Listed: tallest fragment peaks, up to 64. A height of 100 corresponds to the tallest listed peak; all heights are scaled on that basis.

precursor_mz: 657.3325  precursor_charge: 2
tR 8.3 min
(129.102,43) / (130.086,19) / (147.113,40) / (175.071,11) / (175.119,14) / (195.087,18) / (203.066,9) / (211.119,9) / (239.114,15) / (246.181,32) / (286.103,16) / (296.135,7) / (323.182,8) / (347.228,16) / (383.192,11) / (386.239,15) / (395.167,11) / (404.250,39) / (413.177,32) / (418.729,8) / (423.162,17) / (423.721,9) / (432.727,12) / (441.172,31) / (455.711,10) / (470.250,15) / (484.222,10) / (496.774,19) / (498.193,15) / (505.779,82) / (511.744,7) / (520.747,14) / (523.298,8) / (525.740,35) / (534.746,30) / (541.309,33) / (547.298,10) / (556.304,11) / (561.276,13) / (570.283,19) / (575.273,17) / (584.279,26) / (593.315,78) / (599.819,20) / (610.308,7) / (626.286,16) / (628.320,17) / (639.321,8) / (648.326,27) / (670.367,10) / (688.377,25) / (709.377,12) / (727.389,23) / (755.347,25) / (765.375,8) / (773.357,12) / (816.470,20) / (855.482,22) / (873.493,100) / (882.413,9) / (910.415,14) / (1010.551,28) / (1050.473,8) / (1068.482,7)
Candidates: {"DSTHGKFHGTVK": 0.99}
Elemental formula: C57H88N18O18 | Theoretical neutral mass: 1312.6524 Da | Bond coverage: 11 of 11 | Observed mass: 1312.650 Da
Ion assignments:
y1-H2O 129.102
y1-NH3 130.086
y1 147.113
a2 175.071
HG internal 195.087
b2 203.066
TH-CO internal 211.119
TH internal 239.114
y2 246.181
b3-H2O 286.103
THG internal 296.135
HGK internal 323.182
y3 347.228
y4-H2O 386.239
y4 404.250
a4 413.177
b4-H2O 423.162
b4 441.172
b8^2 455.711
HGKF internal 470.250
b9^2 484.222
y9-H2O^2 496.774
b5 498.193
y9^2 505.779
y5-H2O 523.298
b10-H2O^2 525.740
b10^2 534.746
y5 541.309
y10-H2O^2 547.298
y10^2 556.304
b11-H2O^2 575.273
b11^2 584.279
y11^2 599.819
b6 626.286
p-H2O^2 648.326
y6-H2O 670.367
y6 688.377
b7-H2O 755.347
b7 773.357
y7 816.470
y8-H2O 855.482
y8 873.493
b8 910.415
y9 1010.551
b10-H2O 1050.473
b10 1068.482

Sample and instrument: In terms of species, the sample is from Homo sapiens. Experimental condition: clinical group: histologically normal; time: adult; material: natural killer cells; extract: basic reversed-phase peptide fractionation; method: basic reversed-phase fractionation, LTQ Orbitrap Elite; fraction: 17. Fragmentation was carried out by HCD.